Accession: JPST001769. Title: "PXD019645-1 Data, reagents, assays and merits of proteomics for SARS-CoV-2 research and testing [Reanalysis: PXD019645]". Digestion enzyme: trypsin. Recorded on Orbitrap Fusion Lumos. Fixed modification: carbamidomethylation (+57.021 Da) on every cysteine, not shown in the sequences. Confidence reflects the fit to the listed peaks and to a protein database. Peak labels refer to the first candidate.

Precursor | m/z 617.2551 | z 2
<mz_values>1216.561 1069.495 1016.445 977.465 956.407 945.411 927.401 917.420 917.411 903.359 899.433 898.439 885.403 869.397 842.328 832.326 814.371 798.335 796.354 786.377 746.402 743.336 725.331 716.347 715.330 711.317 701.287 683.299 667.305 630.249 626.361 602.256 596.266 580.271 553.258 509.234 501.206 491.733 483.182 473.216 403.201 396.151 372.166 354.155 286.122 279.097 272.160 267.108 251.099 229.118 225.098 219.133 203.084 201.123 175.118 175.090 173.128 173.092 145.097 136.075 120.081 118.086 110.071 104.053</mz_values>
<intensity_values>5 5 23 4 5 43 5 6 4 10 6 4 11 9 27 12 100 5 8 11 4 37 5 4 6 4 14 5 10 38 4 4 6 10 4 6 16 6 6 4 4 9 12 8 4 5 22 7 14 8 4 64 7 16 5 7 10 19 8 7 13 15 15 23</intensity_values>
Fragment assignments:
m/z 175.118: y1 +R
m/z 553.258: y4 +FCA
m/z 842.328: y6 +CE
m/z 279.097: b2 +DY
m/z 251.099: a2
m/z 120.081: imm. F
m/z 136.075: imm. Y
Peptide: DYICEFCAR (90%)
Modifications: only the fixed ones | Calculated mass: 1232.4954 Da | Mass error: +0.2 ppm | Matched intensity: 9% | Bond coverage: 4 of 8 | Neutral mass: 1232.496 Da | Order not shown by the fragments: D1-Y2, C4-E5, F6-A8